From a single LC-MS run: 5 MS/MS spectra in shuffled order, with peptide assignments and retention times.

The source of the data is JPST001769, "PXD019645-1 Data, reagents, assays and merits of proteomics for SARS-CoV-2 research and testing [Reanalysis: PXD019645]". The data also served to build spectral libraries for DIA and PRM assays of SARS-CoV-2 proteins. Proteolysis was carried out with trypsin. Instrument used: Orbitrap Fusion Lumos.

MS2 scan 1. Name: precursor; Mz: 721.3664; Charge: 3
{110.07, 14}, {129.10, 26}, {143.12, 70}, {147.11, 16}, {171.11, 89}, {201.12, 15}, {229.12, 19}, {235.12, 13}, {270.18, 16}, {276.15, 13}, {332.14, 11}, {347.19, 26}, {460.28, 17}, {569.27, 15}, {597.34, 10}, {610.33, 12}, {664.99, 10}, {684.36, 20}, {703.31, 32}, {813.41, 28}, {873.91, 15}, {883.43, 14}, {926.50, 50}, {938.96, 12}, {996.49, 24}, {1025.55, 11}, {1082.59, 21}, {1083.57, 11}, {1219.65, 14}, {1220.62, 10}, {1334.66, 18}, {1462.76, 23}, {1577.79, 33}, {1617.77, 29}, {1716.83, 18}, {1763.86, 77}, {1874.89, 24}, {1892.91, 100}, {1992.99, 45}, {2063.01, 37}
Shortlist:
1. VAVEWDKDHGVLESHLAEK (confident)
Ions assigned: y_16 at 1892.91, b_2 at 171.11, y_15 at 1763.86, a_2 at 143.12, y_8 at 926.50, y_18 at 2063.01, y_14 at 1577.79, y_7 at 813.41, y_3 at 347.19, y_1-H2O at 129.10, y_17++ at 996.49, y_16-H2O at 1874.89, y_13 at 1462.76, y_10 at 1082.59, y_6 at 684.36, internal VE at 229.12, y_12 at 1334.66, y_4 at 460.28, y_1 at 147.11, b_3 at 270.18, internal VE-CO at 201.12, b_10++ at 569.27, y_15-NH3++ at 873.91, y_11 at 1219.65, imm(H) at 110.07, y_2 at 276.15, y_11++ at 610.33, y_9 at 1025.55, y_5 at 597.34
tR = 8.1 min

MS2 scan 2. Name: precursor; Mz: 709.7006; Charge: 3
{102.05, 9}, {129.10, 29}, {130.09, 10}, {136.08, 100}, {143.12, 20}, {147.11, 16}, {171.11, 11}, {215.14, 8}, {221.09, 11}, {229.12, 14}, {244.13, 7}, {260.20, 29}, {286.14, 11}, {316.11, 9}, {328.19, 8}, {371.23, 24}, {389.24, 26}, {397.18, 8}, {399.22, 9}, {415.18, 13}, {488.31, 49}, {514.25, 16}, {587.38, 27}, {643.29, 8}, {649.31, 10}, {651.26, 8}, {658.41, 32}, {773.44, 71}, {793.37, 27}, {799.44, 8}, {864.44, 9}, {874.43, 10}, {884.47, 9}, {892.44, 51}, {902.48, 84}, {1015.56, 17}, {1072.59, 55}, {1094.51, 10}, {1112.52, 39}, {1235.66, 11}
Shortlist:
1. LKDYESGVYGLEDAVVEIK (confident)
Ions assigned: imm(Y) at 136.08, y_8 at 902.48, y_7 at 773.44, y_10 at 1072.59, b_8 at 892.44, y_4 at 488.31, b_10 at 1112.52, y_6 at 658.41, y_2 at 260.20, y_1-H2O at 129.10, y_5 at 587.38, b_7 at 793.37, y_3 at 389.24, y_3-H2O at 371.23, internal GL-CO at 143.12, y_9 at 1015.56, y_1 at 147.11, internal VE at 229.12, internal GLED at 415.18, internal GL at 171.11, internal YG at 221.09, y_11 at 1235.66, internal DAV at 286.14, b_8-H2O at 874.43, b_5 at 649.31, b_10-H2O at 1094.51, y_1-NH3 at 130.09, a_8 at 864.44, imm(E) at 102.05, internal EDA at 316.11, internal AVVE at 399.22, y_8-H2O at 884.47, internal VVE at 328.19, internal KD at 244.13
tR = 12.7 min

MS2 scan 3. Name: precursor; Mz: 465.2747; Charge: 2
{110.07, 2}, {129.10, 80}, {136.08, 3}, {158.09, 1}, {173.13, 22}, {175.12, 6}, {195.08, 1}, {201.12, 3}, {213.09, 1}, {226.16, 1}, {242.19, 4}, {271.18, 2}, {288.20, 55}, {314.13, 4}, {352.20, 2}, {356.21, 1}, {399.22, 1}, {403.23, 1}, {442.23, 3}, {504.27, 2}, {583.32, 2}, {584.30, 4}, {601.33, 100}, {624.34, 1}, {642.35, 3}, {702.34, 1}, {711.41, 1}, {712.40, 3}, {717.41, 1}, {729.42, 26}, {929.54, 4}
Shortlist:
1. SLKPTDLR (confident)
Ions assigned: y_5 at 601.33, y_2 at 288.20, y_6 at 729.42, a_2 at 173.13, y_1 at 175.12, y_5-NH3 at 584.30, internal PTD at 314.13, p at 929.54, internal LK at 242.19, internal KPTD at 442.23, b_6 at 642.35, y_6-NH3 at 712.40, b_2 at 201.12, y_4 at 504.27, y_2-NH3 at 271.18, y_5-H2O at 583.32, y_6-H2O at 711.41, b_6-H2O at 624.34, y_6-H2O++ at 356.21, y_1-NH3 at 158.09, internal KP at 226.16, y_3 at 403.23
tR = 4.5 min

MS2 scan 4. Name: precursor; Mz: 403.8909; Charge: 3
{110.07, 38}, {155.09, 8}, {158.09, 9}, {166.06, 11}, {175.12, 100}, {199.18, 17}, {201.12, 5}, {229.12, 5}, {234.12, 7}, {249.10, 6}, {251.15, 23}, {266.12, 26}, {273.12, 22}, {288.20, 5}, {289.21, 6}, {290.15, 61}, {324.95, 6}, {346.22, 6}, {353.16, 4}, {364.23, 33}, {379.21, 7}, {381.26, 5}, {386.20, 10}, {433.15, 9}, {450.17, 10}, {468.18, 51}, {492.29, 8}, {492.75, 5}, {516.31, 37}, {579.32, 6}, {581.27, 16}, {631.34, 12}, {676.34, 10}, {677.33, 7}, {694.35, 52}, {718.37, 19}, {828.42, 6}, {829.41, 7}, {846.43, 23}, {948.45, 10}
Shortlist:
1. LIHQSDIIDR (fairly confident)
Ions assigned: y_1 at 175.12, y_2 at 290.15, b_6 at 694.35, internal HQSD at 468.18, imm(H) at 110.07, y_4 at 516.31, b_3 at 364.23, internal HQ at 266.12, y_7 at 846.43, internal IH at 251.15, y_2-NH3 at 273.12, y_6 at 718.37, a_2 at 199.18, y_5 at 631.34, b_6-H2O at 676.34, y_3-NH3 at 386.20, y_1-NH3 at 158.09, b_4 at 492.29, y_7-NH3 at 829.41, internal IHQ at 379.21, b_5 at 579.32, b_3-H2O at 346.22, y_7-H2O at 828.42, internal DI-CO at 201.12, internal DI at 229.12, internal HQS at 353.16
tR = 6.1 min

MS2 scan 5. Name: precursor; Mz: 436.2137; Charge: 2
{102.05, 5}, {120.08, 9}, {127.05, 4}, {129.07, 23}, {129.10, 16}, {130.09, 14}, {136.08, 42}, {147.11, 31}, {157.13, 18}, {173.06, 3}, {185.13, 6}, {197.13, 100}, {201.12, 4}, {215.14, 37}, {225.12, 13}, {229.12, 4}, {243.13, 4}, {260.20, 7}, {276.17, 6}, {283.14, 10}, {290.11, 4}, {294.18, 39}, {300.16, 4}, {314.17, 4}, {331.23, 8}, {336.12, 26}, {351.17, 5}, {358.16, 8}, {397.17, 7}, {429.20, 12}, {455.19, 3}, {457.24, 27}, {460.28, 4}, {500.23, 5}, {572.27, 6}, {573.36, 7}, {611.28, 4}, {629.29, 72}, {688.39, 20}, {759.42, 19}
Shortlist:
1. EIGDYFK (confident)
Ions assigned: y_5 at 629.29, imm(Y) at 136.08, y_2 at 294.18, a_2 at 215.14, y_1 at 147.11, y_3 at 457.24, internal GDY at 336.12, y_1-H2O at 129.10, y_1-NH3 at 130.09, b_2-H2O at 225.12, imm(F) at 120.08, b_4-H2O at 397.17, y_4 at 572.27, y_2-H2O at 276.17, a_1 at 102.05, b_3 at 300.16, y_5-H2O at 611.28, b_2 at 243.13, internal GD at 173.06
tR = 9.0 min